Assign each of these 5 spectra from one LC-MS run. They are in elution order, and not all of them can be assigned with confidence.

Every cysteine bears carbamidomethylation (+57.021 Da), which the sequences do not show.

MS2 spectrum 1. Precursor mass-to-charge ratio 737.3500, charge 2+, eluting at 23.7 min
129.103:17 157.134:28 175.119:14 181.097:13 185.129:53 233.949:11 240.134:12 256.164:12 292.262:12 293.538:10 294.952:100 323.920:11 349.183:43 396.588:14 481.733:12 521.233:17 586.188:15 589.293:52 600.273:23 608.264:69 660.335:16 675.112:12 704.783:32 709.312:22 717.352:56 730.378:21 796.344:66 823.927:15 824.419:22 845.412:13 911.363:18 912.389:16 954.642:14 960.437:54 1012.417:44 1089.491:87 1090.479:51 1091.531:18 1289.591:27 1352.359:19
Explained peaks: 157.134 a2, 175.119 y1, 185.129 b2, 256.164 b3, 589.293 y5, 600.273 y11-H2O++, 660.335 y6, 717.352 y7, 796.344 b8-NH3, 845.412 y8, 960.437 y9, 1089.491 y10
Ranking: {"ALAQEDQGAGEVER as its M+1 isotope": 0.85}
Mods: none | Chemical formula: C59H97N19O25 | Matched intensity: 41% | Measured neutral mass: 1472.685 Da (M+1 peak)

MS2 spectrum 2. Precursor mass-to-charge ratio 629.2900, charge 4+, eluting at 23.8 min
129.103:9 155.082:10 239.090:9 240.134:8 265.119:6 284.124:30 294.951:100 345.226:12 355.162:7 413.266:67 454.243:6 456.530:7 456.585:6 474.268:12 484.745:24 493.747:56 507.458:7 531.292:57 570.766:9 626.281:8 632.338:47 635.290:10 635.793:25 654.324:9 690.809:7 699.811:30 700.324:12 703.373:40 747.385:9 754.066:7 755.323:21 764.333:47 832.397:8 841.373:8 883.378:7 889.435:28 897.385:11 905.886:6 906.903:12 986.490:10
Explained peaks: 155.082 PG internal, 284.124 EPG internal, 345.226 y3, 355.162 PGEA internal, 474.268 y4, 484.745 y10-H2O++, 493.747 y10++, 531.292 y5, 570.766 b11++, 626.281 b12-H2O++, 632.338 y6, 635.290 b12++, 635.793 b12++ iso1, 690.809 b13-H2O++, 699.811 b13++, 703.373 y7, 755.323 b14-H2O++, 764.333 b14++, 841.373 b16++, 889.435 y9, 897.385 b17-NH3++, 905.886 b17++, 986.490 y10
Ranking: {"IPGSREAAENDEEEPGEATGEAVR as its M+1 isotope": 0.90}
Mods: none | Chemical formula: C101H161N31O44 | Matched intensity: 64% | Measured neutral mass: 2513.131 Da (M+1 peak)

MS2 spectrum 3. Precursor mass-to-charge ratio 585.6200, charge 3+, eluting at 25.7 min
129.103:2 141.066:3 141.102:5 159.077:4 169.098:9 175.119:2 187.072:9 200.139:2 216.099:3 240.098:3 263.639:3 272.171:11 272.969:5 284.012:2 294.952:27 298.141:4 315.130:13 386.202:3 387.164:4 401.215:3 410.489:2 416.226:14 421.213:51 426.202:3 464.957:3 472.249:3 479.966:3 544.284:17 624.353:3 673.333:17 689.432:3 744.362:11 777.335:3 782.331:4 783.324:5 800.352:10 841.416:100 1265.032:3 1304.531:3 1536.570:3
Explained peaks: 141.102 PA-CO internal, 159.077 a2, 169.098 PA internal, 175.119 y1, 187.072 b2, 216.099 SQ internal, 263.639 y5-H2O++, 272.171 y2, 298.141 PAE internal, 315.130 b3, 387.164 SQNG internal, 416.226 y4, 421.213 y8++, 426.202 PAEQ internal, 544.284 y5, 673.333 y6, 744.362 y7, 783.324 b8-NH3, 800.352 b8, 841.416 y8
Ranking: {"GEQVSQNGLPAEQGSPR as its M+1 isotope": 0.90}
Mods: none | Chemical formula: C71H116N24O28 | Matched intensity: 78% | Measured neutral mass: 1753.838 Da (M+1 peak)

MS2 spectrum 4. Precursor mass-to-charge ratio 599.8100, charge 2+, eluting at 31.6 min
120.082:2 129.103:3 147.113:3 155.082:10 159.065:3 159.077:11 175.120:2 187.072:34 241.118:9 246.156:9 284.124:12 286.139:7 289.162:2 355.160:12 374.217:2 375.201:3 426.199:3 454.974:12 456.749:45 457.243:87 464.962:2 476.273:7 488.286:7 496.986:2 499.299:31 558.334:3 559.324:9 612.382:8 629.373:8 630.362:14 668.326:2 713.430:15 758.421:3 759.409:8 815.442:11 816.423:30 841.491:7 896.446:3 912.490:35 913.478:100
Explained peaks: 155.082 PG internal, 159.077 a2, 175.120 y1, 187.072 b2, 246.156 y2, 284.124 PGE internal, 286.139 b3, 355.160 PGEA internal, 375.201 y3, 426.199 PGEAA internal, 457.243 y9++, 488.286 y4, 559.324 y5, 630.362 y6, 759.409 y7, 816.423 y8, 896.446 y9-NH3, 913.478 y9
Ranking: {"DAVPGEAALQ[Deamidated]AR": 0.90}
Mods: deamidation on Q10 | Chemical formula: C50H83N15O19 | Matched intensity: 63% | Measured neutral mass: 1197.605 Da

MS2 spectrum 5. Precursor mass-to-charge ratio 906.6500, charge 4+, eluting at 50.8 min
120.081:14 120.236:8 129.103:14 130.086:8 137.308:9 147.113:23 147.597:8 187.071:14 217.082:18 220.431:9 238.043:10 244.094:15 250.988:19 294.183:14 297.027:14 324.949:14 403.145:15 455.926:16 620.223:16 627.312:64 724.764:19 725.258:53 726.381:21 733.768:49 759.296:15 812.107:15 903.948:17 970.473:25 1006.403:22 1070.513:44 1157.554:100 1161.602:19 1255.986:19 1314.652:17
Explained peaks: 120.081 immonium F, 129.103 y1-H2O, 130.086 y1-NH3, 147.113 y1, 147.597 y2++, 187.071 DA internal, 217.082 b2, 244.094 DQ internal, 294.183 y2, 403.145 b4, 627.312 y5, 726.381 y6, 1070.513 y9, 1157.554 y10
Ranking: {"TDADSESDNSDNNTIFVQ[Deamidated]GLGEGVSTDQVGEFFK": 0.20, "TDADSESDNSDNN[Deamidated]TIFVQGLGEGVSTDQVGEFFK": 0.10, "TDADSESDNSDN[Deamidated]NTIFVQGLGEGVSTDQVGEFFK": 0.10, "TDADSESDN[Deamidated]SDNNTIFVQGLGEGVSTDQVGEFFK": 0.10}
Measured neutral mass: 3622.571 Da

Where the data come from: Material from Homo sapiens was analysed. Digest: trypsin. Fragmentation technique: HCD.